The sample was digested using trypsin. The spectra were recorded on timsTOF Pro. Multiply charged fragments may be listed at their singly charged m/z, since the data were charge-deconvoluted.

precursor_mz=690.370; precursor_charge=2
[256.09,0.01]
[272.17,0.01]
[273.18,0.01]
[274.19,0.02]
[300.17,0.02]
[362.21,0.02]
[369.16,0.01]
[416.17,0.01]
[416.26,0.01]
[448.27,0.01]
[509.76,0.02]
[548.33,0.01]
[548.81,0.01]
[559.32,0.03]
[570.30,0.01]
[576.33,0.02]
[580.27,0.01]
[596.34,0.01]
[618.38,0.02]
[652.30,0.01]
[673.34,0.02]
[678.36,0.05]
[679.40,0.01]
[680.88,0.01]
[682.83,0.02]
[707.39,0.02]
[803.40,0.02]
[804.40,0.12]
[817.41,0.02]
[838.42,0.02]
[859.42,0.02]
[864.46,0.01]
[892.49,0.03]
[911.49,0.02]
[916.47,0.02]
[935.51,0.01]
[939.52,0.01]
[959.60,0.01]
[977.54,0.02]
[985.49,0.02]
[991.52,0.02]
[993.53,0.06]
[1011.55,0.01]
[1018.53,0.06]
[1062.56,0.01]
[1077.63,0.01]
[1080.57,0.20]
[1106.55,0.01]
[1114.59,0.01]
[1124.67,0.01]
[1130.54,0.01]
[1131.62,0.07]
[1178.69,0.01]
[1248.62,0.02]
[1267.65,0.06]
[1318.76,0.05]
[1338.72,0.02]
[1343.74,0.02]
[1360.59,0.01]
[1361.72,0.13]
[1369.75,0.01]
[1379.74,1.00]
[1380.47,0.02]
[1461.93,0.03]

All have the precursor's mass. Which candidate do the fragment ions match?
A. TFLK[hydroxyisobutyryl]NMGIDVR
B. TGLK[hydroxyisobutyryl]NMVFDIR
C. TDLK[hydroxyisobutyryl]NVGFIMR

The answer is A, TFLK[hydroxyisobutyryl]NMGIDVR. Matched b and y ions per candidate: 10 for A, 0 for B and 0 for C.

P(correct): 0.90
Ions assigned:
m/z 274.19: y2
m/z 362.21: b3
m/z 509.76: y8²⁺
m/z 559.32: y5
m/z 576.33: b4
m/z 673.34: y6-NH3
m/z 804.40: y7
m/z 991.52: b8
m/z 1018.53: y8
m/z 1106.55: b9
m/z 1114.59: y9-NH3
m/z 1131.62: y9